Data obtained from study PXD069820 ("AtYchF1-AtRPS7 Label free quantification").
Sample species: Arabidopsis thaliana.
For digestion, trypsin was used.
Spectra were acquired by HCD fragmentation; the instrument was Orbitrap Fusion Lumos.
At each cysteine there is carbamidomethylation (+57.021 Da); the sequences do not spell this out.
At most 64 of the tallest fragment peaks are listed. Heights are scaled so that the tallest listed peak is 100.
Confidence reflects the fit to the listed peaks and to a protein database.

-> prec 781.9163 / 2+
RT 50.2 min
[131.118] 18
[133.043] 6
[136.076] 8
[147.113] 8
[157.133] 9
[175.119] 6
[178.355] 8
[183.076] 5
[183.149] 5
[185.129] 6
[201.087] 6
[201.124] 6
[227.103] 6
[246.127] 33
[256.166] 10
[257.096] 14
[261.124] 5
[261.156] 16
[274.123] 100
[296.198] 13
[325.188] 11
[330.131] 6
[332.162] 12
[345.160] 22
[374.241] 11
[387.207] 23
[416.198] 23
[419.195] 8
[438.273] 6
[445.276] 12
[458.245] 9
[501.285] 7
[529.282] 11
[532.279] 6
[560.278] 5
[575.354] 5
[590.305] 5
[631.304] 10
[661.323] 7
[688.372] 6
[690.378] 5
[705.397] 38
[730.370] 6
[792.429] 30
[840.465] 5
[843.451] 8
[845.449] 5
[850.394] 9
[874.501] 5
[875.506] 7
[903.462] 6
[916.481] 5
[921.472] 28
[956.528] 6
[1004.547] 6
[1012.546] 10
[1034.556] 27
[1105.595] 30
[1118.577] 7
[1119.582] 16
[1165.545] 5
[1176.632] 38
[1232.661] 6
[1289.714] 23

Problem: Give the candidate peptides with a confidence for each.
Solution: ICIAALESPYALNK
Certainty: 0.99

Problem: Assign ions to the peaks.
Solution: imm(C(cam)) (133.043); imm(Y) (136.076); y1 (147.113); internal IA-28 (157.133); internal IA (185.129); a2 (246.127); internal IAA (256.166); internal PY (261.124); y2 (261.156); b2 (274.123); internal PYA (332.162); internal CIA (345.160); y3 (374.241); b3 (387.207); internal CIAA (416.198); internal SPYA (419.195); y4 (445.276); b4 (458.245); a5 (501.285); b5 (529.282); y6-17 (688.372); y6 (705.397); y7 (792.429); y8-18 (903.462); y8 (921.472); y9 (1034.556); y10 (1105.595); y11 (1176.632); y12 (1289.714)
Probably co-isolated: EAEIDEALDISSIR, charge 2, m/z 780.89; its peaks: y1 (175.119); b2 (201.087); b3 (330.131); y5 (575.354); y6 (690.378); y8 (874.501); y10 (1118.577)